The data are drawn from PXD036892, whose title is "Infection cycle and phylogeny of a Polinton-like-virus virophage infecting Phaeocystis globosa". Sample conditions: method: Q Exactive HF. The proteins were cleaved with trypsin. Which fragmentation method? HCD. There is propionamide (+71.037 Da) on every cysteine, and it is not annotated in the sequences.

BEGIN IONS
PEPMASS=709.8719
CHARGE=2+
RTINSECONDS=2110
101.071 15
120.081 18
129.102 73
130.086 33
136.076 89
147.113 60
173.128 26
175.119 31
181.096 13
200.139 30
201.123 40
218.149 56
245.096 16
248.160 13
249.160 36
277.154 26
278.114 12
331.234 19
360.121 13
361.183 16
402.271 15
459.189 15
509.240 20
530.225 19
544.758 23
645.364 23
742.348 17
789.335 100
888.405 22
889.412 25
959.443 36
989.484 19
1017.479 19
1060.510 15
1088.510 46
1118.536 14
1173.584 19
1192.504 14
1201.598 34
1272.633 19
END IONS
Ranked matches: {"AQREEQFQALAK": "99%"}
Modifications: none; Bonds covered: 6 of 11; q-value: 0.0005; Protein: V-type proton ATPase subunit G (PANT1444_LOCUS7124, A0A7S0HE26); Observed mass: 1417.729 Da
Interpreted peaks:
y(1) +K 147.11
y(2) +A 218.15
y(3) +L 331.23
y(4) +A 402.27
b(6) 742.35
b(7) +F 889.41
b(8) +Q 1017.48
b(8)++ 509.24
b(9) +A 1088.51
b(9)++ 544.76
b(10) +L 1201.60
b(11) +A 1272.63
y(1)-H2O 129.10
y(1)-NH3 130.09
y(2)-H2O 200.14
y(2)-NH3 201.12
a(8) 989.48
a(9) 1060.51
immonium Q 101.07
immonium F 120.08